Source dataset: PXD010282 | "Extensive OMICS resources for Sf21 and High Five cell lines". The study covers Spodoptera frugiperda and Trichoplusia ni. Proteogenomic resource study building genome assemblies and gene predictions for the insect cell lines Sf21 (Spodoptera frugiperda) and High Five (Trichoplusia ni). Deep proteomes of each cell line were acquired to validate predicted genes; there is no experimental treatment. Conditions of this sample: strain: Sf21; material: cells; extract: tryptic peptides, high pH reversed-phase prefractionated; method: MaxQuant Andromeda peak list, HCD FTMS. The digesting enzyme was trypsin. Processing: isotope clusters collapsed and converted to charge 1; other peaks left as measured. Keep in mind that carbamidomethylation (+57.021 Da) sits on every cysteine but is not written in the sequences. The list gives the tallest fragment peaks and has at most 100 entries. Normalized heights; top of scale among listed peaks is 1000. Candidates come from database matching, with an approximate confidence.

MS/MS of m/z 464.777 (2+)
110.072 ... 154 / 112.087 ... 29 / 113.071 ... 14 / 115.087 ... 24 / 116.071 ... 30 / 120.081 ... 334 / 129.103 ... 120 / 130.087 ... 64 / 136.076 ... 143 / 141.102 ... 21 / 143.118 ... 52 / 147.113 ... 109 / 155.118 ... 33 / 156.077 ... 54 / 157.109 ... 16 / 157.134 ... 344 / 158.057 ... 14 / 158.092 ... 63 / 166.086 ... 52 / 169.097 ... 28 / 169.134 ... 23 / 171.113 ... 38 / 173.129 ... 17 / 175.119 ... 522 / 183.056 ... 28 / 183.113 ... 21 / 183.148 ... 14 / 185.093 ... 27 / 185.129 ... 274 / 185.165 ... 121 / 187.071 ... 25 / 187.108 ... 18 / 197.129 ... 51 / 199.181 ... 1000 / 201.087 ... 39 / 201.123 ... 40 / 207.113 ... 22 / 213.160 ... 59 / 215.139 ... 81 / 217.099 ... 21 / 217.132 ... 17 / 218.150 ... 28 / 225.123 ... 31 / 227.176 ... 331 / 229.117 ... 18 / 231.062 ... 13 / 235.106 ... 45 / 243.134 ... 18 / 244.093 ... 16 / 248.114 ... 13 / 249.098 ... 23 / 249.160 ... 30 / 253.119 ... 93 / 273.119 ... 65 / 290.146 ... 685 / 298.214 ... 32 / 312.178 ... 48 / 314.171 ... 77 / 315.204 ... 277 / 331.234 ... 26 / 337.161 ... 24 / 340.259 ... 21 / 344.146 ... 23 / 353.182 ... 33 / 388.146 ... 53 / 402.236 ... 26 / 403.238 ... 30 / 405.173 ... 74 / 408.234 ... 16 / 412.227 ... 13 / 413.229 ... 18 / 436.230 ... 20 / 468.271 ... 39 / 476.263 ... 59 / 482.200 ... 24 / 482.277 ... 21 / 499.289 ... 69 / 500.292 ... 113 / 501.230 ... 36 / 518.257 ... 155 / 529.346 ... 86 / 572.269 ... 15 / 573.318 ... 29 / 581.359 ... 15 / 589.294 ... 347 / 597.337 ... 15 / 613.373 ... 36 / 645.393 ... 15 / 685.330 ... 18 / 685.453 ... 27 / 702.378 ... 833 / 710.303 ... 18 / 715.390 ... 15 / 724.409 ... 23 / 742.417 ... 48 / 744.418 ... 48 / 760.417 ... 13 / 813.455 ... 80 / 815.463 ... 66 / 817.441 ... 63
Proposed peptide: LILALDDR
Est. probability: 0.99
Chemical formula: C41H73N11O13; Calculated mass: 927.5389 Da; Explained intensity: 58%; Backbone bonds with an ion: 7 of 7; Measured neutral mass: 927.539 Da
Peaks accounted for:
* 175.119 = y1
* 290.146 = y2
* 405.173 = y3
* 518.257 = y4
* 589.294 = y5
* 702.378 = y6
* 815.463 = y7
* 408.234 = y7^2+
* 227.176 = b2
* 340.259 = b3
* 157.109 = y1-H2O
* 158.092 = y1-NH3
* 273.119 = y2-NH3
* 388.146 = y3-NH3
* 501.230 = y4-NH3
* 572.269 = y5-NH3
* 199.181 = a2
* 157.134 = LA-CO internal
* 185.129 = LA internal
* 201.123 = LD-CO internal
* 229.117 = LD internal
* 231.062 = DD internal
* 298.214 = ILA internal
* 344.146 = LDD internal
* 112.087 = R-NH3 immonium